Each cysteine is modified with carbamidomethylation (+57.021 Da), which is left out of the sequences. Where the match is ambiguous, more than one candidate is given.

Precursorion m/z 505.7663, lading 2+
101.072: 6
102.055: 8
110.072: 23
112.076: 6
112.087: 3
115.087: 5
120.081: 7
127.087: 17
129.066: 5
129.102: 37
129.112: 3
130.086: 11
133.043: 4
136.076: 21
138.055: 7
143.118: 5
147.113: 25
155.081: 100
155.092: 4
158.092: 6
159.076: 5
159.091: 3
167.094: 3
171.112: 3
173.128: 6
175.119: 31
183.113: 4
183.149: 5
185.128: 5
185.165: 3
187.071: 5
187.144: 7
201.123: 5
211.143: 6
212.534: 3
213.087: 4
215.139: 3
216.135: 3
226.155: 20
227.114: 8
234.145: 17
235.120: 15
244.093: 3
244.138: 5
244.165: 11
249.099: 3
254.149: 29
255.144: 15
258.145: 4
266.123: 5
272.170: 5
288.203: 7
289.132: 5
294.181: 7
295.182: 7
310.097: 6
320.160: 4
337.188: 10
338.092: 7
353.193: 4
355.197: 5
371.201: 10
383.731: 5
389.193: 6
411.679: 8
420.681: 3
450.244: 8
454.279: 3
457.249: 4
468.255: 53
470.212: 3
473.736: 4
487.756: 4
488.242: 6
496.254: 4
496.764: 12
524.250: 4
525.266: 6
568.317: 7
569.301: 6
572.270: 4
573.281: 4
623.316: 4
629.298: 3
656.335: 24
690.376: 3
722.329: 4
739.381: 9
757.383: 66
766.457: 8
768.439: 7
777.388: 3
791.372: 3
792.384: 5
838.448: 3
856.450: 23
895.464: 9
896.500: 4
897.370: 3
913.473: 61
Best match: PGVTSTPHSK
Conf.: 99%
PTMs: none
Calculated monoisotopic mass: 1009.5193 Da
Error: -1.2 ppm
Protein match: PALM2-AKAP2 fusion protein (Pakap, O54931)
Location: 210-219
Peptide ends: one end was not made by the enzyme
Stretches of unproven order: none
Fragment assignments: 147.113 [y1], 234.145 [y2], 371.201 [y3], 468.255 [y4], 569.301 [y5], 656.335 [y6], 757.383 [y7], 856.450 [y8], 913.473 [y9], 155.081 [b2], 254.149 [b3], 355.197 [b4], 777.388 [b8], 389.193 [b8(2+)], 129.102 [y1-18], 130.086 [y1-17], 216.135 [y2-18], 353.193 [y3-18], 450.244 [y4-18], 320.160 [y6-17(2+)], 838.448 [y8-18], 895.464 [y9-18], 337.188 [b4-18], 525.266 [b6-18], 127.087 [a2], 226.155 [a3], 496.764 [precursor-18(2+)], 173.128 [VT-28 internal], 183.113 [VT-18 internal], 201.123 [VT internal], 235.120 [PH internal], 258.145 [GVT internal], 110.072 [Imm-H]

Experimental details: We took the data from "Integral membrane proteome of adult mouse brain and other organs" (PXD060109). Species sampled: Mus musculus. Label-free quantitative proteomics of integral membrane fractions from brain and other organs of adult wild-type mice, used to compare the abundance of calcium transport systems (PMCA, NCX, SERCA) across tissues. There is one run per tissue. Recorded for this sample: genotype: wild type; material: lung; extract: integral membrane fraction (carbonate-extracted); time: adult. The protein sample was treated with trypsin for digestion.